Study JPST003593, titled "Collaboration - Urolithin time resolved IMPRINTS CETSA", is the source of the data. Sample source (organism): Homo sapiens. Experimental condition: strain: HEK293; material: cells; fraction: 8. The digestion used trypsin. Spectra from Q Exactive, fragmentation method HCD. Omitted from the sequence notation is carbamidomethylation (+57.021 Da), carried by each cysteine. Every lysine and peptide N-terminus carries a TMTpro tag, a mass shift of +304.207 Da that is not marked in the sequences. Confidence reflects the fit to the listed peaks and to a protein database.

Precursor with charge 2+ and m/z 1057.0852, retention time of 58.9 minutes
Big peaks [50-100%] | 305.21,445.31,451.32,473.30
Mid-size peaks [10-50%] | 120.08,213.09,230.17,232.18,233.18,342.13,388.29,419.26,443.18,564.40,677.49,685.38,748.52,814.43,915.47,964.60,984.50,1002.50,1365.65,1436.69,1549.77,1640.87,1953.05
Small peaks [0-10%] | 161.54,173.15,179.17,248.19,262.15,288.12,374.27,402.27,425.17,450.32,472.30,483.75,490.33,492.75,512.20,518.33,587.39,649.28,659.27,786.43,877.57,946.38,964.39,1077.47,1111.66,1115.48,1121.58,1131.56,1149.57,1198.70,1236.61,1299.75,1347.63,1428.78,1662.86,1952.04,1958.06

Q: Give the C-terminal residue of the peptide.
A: That is lysine (K).

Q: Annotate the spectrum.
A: 451.32 (y1 +K), 564.40 (y2 +L), 677.49 (y3 +L), 748.52 (y4 +A), 877.57 (y5 +E), 964.60 (y6 +S), 1111.66 (y7 +F), 1198.70 (y8 +S), 1299.75 (y9 +T), 1428.78 (y10 +E), 1640.87 (y12 +PD), 402.27 (b1 +P), 473.30 (b2 +A), 685.38 (b4 +PD), 814.43 (b5 +E), 915.47 (b6 +T), 1002.50 (b7 +S), 1149.57 (b8 +F), 1236.61 (b9 +S), 1365.65 (b10 +E), 1436.69 (b11 +A), 1549.77 (b12 +L), 1662.86 (b13 +L), 984.50 (b7-H2O), 1131.56 (b8-H2O), 1347.63 (b10-H2O), 374.27 (a1), 445.31 (a2), 786.43 (a5), 1121.58 (a8), 213.09 (int PD), 288.12 (int SEA), 342.13 (int PDE), 443.18 (int PDET), 120.08 (F immonium), 305.21 (tag ion)

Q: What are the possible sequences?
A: PAPDETSFSEALLK
Probability: 99%

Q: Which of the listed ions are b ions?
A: b1, b2, b4, b5, b6, b7, b8, b9, b10, b11, b12 and b13.

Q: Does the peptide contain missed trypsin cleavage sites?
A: None present.

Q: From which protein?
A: Interleukin enhancer-binding factor 2 (ILF2, Q12905), residues 46 to 59.

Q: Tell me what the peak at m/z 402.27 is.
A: m/z 402.27 is labelled b1, which refers to the first residue (P), charge 1+.